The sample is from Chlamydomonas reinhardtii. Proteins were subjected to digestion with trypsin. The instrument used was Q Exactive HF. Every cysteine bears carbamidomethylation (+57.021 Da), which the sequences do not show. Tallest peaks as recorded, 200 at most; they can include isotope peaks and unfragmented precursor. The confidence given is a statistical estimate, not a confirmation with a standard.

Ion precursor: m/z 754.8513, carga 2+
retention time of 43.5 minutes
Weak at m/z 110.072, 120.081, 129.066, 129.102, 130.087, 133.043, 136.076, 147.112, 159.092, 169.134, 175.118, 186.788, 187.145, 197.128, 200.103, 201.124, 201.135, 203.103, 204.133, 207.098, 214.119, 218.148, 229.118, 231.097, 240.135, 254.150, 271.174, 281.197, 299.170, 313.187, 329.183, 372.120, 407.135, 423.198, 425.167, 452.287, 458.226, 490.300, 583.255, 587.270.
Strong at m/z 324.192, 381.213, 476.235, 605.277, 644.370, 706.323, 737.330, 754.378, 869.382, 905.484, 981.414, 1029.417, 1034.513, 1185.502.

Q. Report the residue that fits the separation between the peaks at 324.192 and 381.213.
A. For a gap of 57.021, the match is glycine (G), with residue mass 57.021.

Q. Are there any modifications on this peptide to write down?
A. Yes. Present: cyclisation to pyroglutamate on the N-terminus.

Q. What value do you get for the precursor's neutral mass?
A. Neutral mass = 2 × (m/z − 1.00728) = 1507.688 Da.

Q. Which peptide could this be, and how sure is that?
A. (pyro)-QLVGVCYTEEEAK (prob. 0.99)

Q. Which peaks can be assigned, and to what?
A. 129.102 y1-H2O | 130.087 y1-NH3 | 133.043 immonium C(cam) | 136.076 immonium Y | 147.112 y1 | 197.128 a2 | 201.124 y2-NH3 | 203.103 int(TE-CO) | 218.148 y2 | 231.097 int(TE) | 324.192 b3 | 329.183 y3-H2O | 381.213 b4 | 458.226 y4-H2O | 476.235 y4 | 587.270 y5-H2O | 605.277 y5 | 706.323 y6 | 869.382 y7 | 1029.417 y8 | 1185.502 y10

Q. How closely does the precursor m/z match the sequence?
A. Theoretical m/z = 754.8505, thus error = +1.1 ppm.

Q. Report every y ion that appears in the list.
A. y1, y2, y4, y5, y6, y7, y8 and y10.

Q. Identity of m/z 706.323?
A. Ion: y6. m/z: 706.323. Corresponds to the last 6 residues (TEEEAK), charge 1+.

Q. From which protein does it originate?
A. Cytochrome c1 (cyc1, Q9FQ96), residues 123 to 135.